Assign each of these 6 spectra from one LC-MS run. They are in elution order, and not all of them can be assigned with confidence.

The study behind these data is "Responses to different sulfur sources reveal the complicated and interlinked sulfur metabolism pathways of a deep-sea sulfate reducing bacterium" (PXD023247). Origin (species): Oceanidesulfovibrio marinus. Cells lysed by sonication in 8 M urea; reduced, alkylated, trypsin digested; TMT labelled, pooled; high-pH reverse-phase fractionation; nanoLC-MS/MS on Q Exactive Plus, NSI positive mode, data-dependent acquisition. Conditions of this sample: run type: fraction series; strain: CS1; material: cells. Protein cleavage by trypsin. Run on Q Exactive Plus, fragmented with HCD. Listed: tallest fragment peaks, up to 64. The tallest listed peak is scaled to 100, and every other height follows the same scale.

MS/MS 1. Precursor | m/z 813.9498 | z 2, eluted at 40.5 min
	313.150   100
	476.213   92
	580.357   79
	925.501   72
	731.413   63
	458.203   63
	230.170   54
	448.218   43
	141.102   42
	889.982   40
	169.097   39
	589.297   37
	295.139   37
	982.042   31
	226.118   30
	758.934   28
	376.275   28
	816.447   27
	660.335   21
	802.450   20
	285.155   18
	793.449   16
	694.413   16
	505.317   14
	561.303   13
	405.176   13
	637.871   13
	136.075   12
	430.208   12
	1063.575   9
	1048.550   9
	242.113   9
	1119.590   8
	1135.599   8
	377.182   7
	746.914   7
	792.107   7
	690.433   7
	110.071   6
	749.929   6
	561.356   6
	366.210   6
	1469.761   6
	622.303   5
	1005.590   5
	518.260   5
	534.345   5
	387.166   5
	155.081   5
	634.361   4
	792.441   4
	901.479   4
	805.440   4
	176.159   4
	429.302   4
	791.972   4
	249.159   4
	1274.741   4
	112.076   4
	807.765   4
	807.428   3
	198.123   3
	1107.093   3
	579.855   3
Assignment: no confident match

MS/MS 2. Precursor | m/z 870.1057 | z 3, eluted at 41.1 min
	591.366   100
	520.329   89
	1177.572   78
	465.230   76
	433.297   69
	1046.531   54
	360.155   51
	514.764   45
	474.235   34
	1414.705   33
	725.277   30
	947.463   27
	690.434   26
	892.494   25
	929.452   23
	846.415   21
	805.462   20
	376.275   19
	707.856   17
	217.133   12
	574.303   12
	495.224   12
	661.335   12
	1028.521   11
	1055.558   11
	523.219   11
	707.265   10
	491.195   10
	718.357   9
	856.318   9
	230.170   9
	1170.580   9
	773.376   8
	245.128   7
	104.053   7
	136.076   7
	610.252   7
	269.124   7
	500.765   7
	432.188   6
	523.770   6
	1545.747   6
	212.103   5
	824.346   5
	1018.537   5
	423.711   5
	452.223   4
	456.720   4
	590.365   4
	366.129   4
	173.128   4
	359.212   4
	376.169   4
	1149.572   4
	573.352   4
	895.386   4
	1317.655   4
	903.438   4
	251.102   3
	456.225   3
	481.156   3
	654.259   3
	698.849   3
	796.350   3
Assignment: [+229.1629]-ESQSGQTVM[+15.9949]PFDYSDVASGK[+229.1629] selected as M+1
Confidence: 0.90
Could also be: none in contention
Chemical formula: C106[13C]8H177N25[15N]2O40S
From protein: Polysaccharide export protein (DQK91_20355, A0A6P1ZE79)
Residues the ladder does not order: S2-Q3
Identified fragments:
	591.366   100 <y4+>
	520.329   89 <y3+>
	1177.572   78 <n/a>
	465.230   76 <n/a>
	433.297   69 <y2+>
	1046.531   54 <b8+>
	360.155   51 <internal PFD>
	514.764   45 <n/a>
	474.235   34 <n/a>
	1414.705   33 <y11+>
	725.277   30 <internal PFDYSD>
	947.463   27 <b7+>
	690.434   26 <y5+>
	892.494   25 <y7+>
	929.452   23 <b7-H2O+>
	846.415   21 <b6+>
	805.462   20 <y6+>
	376.275   19 <y1+>
	707.856   17 <y11++>
	217.133   12 <internal PF-CO>
	574.303   12 <b3+>
	495.224   12 <n/a>
	661.335   12 <b4+>
	1028.521   11 <b8-H2O+>
	1055.558   11 <y8+>
	523.219   11 <internal PFDY>
	707.265   10 <n/a>
	491.195   10 <n/a>
	718.357   9 <b5+>
	856.318   9 <n/a>
	230.170   9 <whole tag>
	1170.580   9 <y9+>
	773.376   8 <n/a>
	245.128   7 <internal PF>
	104.053   7 <M immonium>
	136.076   7 <Y immonium>
	610.252   7 <internal PFDYS>
	269.124   7 <n/a>
	500.765   7 <n/a>
	432.188   6 <n/a>
	523.770   6 <n/a>
	1545.747   6 <n/a>
	212.103   5 <n/a>
	824.346   5 <n/a>
	1018.537   5 <a8+>
	423.711   5 <n/a>
	452.223   4 <n/a>
	456.720   4 <n/a>
	590.365   4 <n/a>
	366.129   4 <internal DYS>
	173.128   4 <n/a>
	359.212   4 <b1+>
	376.169   4 <n/a>
	1149.572   4 <n/a>
	573.352   4 <y4-H2O+>
	895.386   4 <n/a>
	1317.655   4 <y10+>
	903.438   4 <n/a>
	251.102   3 <internal YS>
	456.225   3 <n/a>
	481.156   3 <internal DYSD>
	654.259   3 <n/a>
	698.849   3 <y11-H2O++>
	796.350   3 <n/a>

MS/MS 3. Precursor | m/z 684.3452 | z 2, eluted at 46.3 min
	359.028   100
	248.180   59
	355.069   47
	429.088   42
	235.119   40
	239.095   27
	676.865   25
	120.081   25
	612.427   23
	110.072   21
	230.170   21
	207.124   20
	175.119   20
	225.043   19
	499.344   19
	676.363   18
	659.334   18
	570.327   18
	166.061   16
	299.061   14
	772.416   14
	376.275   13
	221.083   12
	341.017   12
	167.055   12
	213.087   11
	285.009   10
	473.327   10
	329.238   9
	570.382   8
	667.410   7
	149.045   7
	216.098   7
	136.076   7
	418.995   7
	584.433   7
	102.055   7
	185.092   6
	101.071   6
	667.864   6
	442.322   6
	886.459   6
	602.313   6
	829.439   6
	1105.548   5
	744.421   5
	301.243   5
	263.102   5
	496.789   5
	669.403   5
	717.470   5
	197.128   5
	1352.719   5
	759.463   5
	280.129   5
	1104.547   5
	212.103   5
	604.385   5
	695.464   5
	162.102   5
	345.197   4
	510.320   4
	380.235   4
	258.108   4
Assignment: [+229.1629]-DWAGIGGTTNF
Confidence: 0.90
Could also be: none in contention
Chemical formula: C59[13C]4H91N14[15N]O19
Error: +2.8 ppm
From protein: Periplasmic [NiFe] hydrogenase large subunit (DQK91_07035, A0A6P1ZIP9)
Cleavage: one end was not made by the enzyme
Residues the ladder does not order: W2-A3, N10-F11
Identified fragments:
	359.028   100 <n/a>
	248.180   59 <n/a>
	355.069   47 <n/a>
	429.088   42 <n/a>
	235.119   40 <n/a>
	239.095   27 <n/a>
	676.865   25 <n/a>
	120.081   25 <F immonium>
	612.427   23 <n/a>
	110.072   21 <n/a>
	230.170   21 <whole tag>
	207.124   20 <n/a>
	175.119   20 <n/a>
	225.043   19 <n/a>
	499.344   19 <n/a>
	676.363   18 <n/a>
	659.334   18 <b4+>
	570.327   18 <n/a>
	166.061   16 <n/a>
	299.061   14 <n/a>
	772.416   14 <b5+>
	376.275   13 <n/a>
	221.083   12 <n/a>
	341.017   12 <n/a>
	167.055   12 <n/a>
	213.087   11 <n/a>
	285.009   10 <n/a>
	473.327   10 <n/a>
	329.238   9 <n/a>
	570.382   8 <n/a>
	667.410   7 <n/a>
	149.045   7 <n/a>
	216.098   7 <n/a>
	136.076   7 <n/a>
	418.995   7 <n/a>
	584.433   7 <n/a>
	102.055   7 <n/a>
	185.092   6 <n/a>
	101.071   6 <n/a>
	667.864   6 <n/a>
	442.322   6 <n/a>
	886.459   6 <b7+>
	602.313   6 <b3+>
	829.439   6 <b6+>
	1105.548   5 <n/a>
	744.421   5 <a5+>
	301.243   5 <n/a>
	263.102   5 <y2-NH3+>
	496.789   5 <n/a>
	669.403   5 <n/a>
	717.470   5 <n/a>
	197.128   5 <n/a>
	1352.719   5 <n/a>
	759.463   5 <n/a>
	280.129   5 <y2+>
	1104.547   5 <n/a>
	212.103   5 <n/a>
	604.385   5 <n/a>
	695.464   5 <n/a>
	162.102   5 <n/a>
	345.197   4 <b1+>
	510.320   4 <n/a>
	380.235   4 <n/a>
	258.108   4 <n/a>

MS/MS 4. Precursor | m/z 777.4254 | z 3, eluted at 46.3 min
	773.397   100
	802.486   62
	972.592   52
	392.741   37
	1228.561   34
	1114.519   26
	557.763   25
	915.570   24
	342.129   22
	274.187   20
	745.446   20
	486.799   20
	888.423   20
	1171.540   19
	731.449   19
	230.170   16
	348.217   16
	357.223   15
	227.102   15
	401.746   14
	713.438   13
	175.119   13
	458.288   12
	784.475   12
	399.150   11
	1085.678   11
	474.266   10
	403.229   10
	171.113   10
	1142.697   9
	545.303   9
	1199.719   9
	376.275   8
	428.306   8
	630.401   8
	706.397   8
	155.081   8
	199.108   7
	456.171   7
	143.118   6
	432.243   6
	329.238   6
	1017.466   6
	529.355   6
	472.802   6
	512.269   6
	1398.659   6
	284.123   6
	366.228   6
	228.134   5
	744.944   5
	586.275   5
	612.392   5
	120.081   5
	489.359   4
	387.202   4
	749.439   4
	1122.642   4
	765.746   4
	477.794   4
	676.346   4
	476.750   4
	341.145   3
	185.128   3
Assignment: [+229.1629]-VVTTTAIGLGGP[+15.9949]EDPMAAEVR selected as M+1
Confidence: 0.90
Could also be: none in contention
Chemical formula: C97[13C]4H170N25[15N]O34S
From protein: Penicillin-binding protein activator LpoB (lpoB, A0A6P1ZD18)
Residues the ladder does not order: none
Identified fragments:
	773.397   100 <y7+>
	802.486   62 <b6+>
	972.592   52 <b8+>
	392.741   37 <n/a>
	1228.561   34 <n/a>
	1114.519   26 <n/a>
	557.763   25 <n/a>
	915.570   24 <b7+>
	342.129   22 <internal EDP>
	274.187   20 <y2+>
	745.446   20 <n/a>
	486.799   20 <n/a>
	888.423   20 <y8+>
	1171.540   19 <n/a>
	731.449   19 <b5+>
	230.170   16 <whole tag>
	348.217   16 <n/a>
	357.223   15 <n/a>
	227.102   15 <n/a>
	401.746   14 <n/a>
	713.438   13 <b5-H2O+>
	175.119   13 <y1+>
	458.288   12 <n/a>
	784.475   12 <b6-H2O+>
	399.150   11 <n/a>
	1085.678   11 <b9+>
	474.266   10 <y4+>
	403.229   10 <y3+>
	171.113   10 <internal IG>
	1142.697   9 <b10+>
	545.303   9 <y5+>
	1199.719   9 <b11+>
	376.275   8 <n/a>
	428.306   8 <b2+>
	630.401   8 <b4+>
	706.397   8 <n/a>
	155.081   8 <n/a>
	199.108   7 <n/a>
	456.171   7 <n/a>
	143.118   6 <internal IG-CO>
	432.243   6 <n/a>
	329.238   6 <b1+>
	1017.466   6 <y9+>
	529.355   6 <b3+>
	472.802   6 <n/a>
	512.269   6 <n/a>
	1398.659   6 <n/a>
	284.123   6 <n/a>
	366.228   6 <n/a>
	228.134   5 <internal GLG>
	744.944   5 <n/a>
	586.275   5 <n/a>
	612.392   5 <b4-H2O+>
	120.081   5 <n/a>
	489.359   4 <n/a>
	387.202   4 <y7++>
	749.439   4 <n/a>
	1122.642   4 <n/a>
	765.746   4 <n/a>
	477.794   4 <n/a>
	676.346   4 <y6+>
	476.750   4 <n/a>
	341.145   3 <n/a>
	185.128   3 <internal AI>

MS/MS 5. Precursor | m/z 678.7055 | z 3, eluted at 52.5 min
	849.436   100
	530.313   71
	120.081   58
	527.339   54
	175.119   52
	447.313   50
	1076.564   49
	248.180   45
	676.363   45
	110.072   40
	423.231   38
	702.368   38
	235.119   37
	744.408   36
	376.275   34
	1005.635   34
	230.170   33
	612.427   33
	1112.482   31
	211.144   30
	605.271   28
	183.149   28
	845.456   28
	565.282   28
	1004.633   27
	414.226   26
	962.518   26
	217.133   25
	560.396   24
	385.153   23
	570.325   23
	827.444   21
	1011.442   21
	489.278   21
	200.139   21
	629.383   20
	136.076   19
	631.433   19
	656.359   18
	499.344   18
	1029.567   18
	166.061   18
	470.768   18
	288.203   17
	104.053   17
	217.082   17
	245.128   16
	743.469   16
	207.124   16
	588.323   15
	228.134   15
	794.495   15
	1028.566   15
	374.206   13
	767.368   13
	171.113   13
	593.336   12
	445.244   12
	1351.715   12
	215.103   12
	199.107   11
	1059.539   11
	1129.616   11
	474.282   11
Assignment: K[+229.1629]GDVDTLNIFNNWIR
Confidence: 0.95
Could also be: none in contention
Chemical formula: C89[13C]4H145N24[15N]O26
Error: +2.4 ppm
From protein: Amino acid ABC transporter substrate-binding protein (DQK91_17565, A0A6P1ZCS0)
Residues the ladder does not order: K1-D3
Identified fragments:
	849.436   100 <y6+>
	530.313   71 <b3+>
	120.081   58 <F immonium>
	527.339   54 <n/a>
	175.119   52 <y1+>
	447.313   50 <n/a>
	1076.564   49 <y8+>
	248.180   45 <n/a>
	676.363   45 <n/a>
	110.072   40 <n/a>
	423.231   38 <b6++>
	702.368   38 <y5+>
	235.119   37 <n/a>
	744.408   36 <b5+>
	376.275   34 <n/a>
	1005.635   34 <n/a>
	230.170   33 <whole tag>
	612.427   33 <n/a>
	1112.482   31 <n/a>
	211.144   30 <n/a>
	605.271   28 <n/a>
	183.149   28 <n/a>
	845.456   28 <b6+>
	565.282   28 <n/a>
	1004.633   27 <n/a>
	414.226   26 <b6-H2O++>
	962.518   26 <y7+>
	217.133   25 <n/a>
	560.396   24 <n/a>
	385.153   23 <n/a>
	570.325   23 <n/a>
	827.444   21 <b6-H2O+>
	1011.442   21 <n/a>
	489.278   21 <n/a>
	200.139   21 <n/a>
	629.383   20 <b4+>
	136.076   19 <n/a>
	631.433   19 <n/a>
	656.359   18 <n/a>
	499.344   18 <n/a>
	1029.567   18 <n/a>
	166.061   18 <n/a>
	470.768   18 <b7-H2O++>
	288.203   17 <y2+>
	104.053   17 <n/a>
	217.082   17 <n/a>
	245.128   16 <n/a>
	743.469   16 <n/a>
	207.124   16 <n/a>
	588.323   15 <y4+>
	228.134   15 <n/a>
	794.495   15 <n/a>
	1028.566   15 <n/a>
	374.206   13 <n/a>
	767.368   13 <n/a>
	171.113   13 <n/a>
	593.336   12 <b9++>
	445.244   12 <n/a>
	1351.715   12 <n/a>
	215.103   12 <n/a>
	199.107   11 <n/a>
	1059.539   11 <y8-NH3+>
	1129.616   11 <n/a>
	474.282   11 <y3+>

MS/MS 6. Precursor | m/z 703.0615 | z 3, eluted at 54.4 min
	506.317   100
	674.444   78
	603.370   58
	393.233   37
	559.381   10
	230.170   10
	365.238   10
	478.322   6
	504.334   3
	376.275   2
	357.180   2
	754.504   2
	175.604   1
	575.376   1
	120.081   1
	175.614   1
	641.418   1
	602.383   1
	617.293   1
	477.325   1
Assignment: [+229.1629]-GIGLALTEDFEDIQK[+229.1629]
Confidence: 0.80
Could also be: none in contention
Identified fragments:
	506.317   100 <n/a>
	674.444   78 <n/a>
	603.370   58 <n/a>
	393.233   37 <n/a>
	559.381   10 <n/a>
	230.170   10 <whole tag>
	365.238   10 <n/a>
	478.322   6 <n/a>
	504.334   3 <y2+>
	376.275   2 <y1+>
	357.180   2 <n/a>
	754.504   2 <b6+>
	175.604   1 <n/a>
	575.376   1 <n/a>
	120.081   1 <F immonium>
	175.614   1 <n/a>
	641.418   1 <b5+>
	602.383   1 <n/a>
	617.293   1 <n/a>
	477.325   1 <n/a>